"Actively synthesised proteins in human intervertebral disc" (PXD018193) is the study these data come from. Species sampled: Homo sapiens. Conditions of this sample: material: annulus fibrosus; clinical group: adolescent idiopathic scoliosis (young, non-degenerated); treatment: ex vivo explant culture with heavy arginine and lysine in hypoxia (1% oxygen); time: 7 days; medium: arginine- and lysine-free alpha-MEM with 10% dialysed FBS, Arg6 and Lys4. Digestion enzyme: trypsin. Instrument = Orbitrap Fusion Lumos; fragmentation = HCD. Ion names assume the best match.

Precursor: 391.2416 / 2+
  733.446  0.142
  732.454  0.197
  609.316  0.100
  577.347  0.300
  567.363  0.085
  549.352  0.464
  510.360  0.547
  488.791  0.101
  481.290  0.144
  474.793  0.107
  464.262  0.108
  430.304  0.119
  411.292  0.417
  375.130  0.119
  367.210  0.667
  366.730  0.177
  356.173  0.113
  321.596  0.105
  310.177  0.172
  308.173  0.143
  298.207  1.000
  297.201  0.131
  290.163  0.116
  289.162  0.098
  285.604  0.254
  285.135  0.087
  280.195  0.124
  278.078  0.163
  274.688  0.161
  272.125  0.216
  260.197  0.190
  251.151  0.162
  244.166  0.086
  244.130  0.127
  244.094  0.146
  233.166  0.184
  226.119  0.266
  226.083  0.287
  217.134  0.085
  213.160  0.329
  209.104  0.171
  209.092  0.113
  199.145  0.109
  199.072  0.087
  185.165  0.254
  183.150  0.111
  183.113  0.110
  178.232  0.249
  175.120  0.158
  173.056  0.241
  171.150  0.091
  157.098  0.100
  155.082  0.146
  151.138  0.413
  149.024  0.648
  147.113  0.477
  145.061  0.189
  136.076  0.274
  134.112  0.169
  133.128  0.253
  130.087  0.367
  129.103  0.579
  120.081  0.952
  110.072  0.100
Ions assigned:
- 151.138: y1 +K[Label:2H(4)]
- 298.207: y2 +F
- 411.292: y3 +L
- 510.360: y4 +V
- 173.056: b2 +DG
- 272.125: b3 +V
- 133.128: y1-H2O
- 134.112: y1-NH3
- 280.195: y2-H2O
- 145.061: a2
- 244.130: a3
- 120.081: Imm-F
Best hit: DGVVLFK[Label:2H(4)]
Reliability: 99%
Modified residues: a SILAC label on K7 | Elemental formula: C37H56[2H]4N8O10 | Bonds covered: 5 of 6 | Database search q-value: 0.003 | Protein match: Protein disulfide-isomerase (P4HB, P07237) | Protein positions: 201-207 | Neutral mass: 780.469 Da | Order not fixed by the main ion series: D1-G2